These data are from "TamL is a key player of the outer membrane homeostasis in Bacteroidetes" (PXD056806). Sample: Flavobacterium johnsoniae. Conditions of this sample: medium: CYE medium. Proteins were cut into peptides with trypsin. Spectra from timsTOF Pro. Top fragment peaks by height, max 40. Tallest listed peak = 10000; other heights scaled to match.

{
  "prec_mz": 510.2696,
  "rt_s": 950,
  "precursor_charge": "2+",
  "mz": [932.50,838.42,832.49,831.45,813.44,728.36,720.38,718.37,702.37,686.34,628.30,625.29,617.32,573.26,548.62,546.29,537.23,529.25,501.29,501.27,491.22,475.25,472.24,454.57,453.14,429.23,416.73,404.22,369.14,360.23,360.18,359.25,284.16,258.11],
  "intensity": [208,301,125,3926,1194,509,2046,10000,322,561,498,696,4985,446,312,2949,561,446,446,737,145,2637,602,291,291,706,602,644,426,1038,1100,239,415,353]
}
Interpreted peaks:
360.23 y3
475.25 y4
546.29 y5
617.32 y6
718.37 y7
831.45 y8
932.50 y9
529.25 y5-NH3
813.44 y8-H2O
284.16 b3-H2O
501.27 precursor-H2O 2+
258.11 internal AAD
Candidates, best first:
- STITAADVNK, probability 99%
PTMs: none
Calculated monoisotopic mass: 1018.5295 Da
Share of listed intensity explained: 71%
Backbone bonds with an ion: 7 of 9
Protein match: Elongation factor Ts (tsf, A5FJI4)
Organism: Flavobacterium johnsoniae
Order taken from the database: V8-K10